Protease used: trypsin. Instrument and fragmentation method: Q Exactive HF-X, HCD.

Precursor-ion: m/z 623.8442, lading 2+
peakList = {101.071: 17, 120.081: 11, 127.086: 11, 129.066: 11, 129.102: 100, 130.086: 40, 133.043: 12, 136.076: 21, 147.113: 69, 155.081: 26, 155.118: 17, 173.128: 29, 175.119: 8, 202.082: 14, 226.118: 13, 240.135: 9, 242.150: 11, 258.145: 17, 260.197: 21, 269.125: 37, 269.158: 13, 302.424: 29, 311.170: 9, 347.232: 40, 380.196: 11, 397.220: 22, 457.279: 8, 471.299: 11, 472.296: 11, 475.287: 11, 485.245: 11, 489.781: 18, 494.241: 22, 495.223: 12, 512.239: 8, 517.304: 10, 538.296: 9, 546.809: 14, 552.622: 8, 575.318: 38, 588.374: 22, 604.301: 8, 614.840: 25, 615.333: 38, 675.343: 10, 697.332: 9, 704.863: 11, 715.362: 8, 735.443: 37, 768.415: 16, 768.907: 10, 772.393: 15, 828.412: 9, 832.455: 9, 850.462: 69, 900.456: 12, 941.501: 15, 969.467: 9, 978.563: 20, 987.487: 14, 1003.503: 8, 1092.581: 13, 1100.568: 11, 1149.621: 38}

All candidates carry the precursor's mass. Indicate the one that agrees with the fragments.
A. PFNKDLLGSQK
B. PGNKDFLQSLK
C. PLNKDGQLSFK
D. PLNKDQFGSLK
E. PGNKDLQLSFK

B; PGNKDFLQSLK. The counts of b and y ions that match are 4 for A, 21 for B, 4 for C, 9 for D and 13 for E.

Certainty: almost certain, 99%
Explained peaks: imm. Q = 101.071 | imm. F = 120.081 | a2 = 127.086 | y1-H2O = 129.102 | y1-NH3 = 130.086 | y1 = 147.113 | b2 = 155.081 | internal-LQ = 242.150 | y2 = 260.197 | b3 = 269.125 | y3 = 347.232 | b4-NH3 = 380.196 | b4 = 397.220 | y4-H2O = 457.279 | y4 = 475.287 | b9-H2O²⁺ = 485.245 | y8²⁺ = 489.781 | b9²⁺ = 494.241 | b5-NH3 = 495.223 | b5 = 512.239 | y9-NH3²⁺ = 538.296 | y9²⁺ = 546.809 | y10²⁺ = 575.318 | y5 = 588.374 | prec-H2O²⁺ = 614.840 | prec-NH3²⁺ = 615.333 | y6 = 735.443 | b7 = 772.393 | y7-H2O = 832.455 | y7 = 850.462 | b8 = 900.456 | b9-H2O = 969.467 | y8 = 978.563 | b9 = 987.487 | b10 = 1100.568 | y10 = 1149.621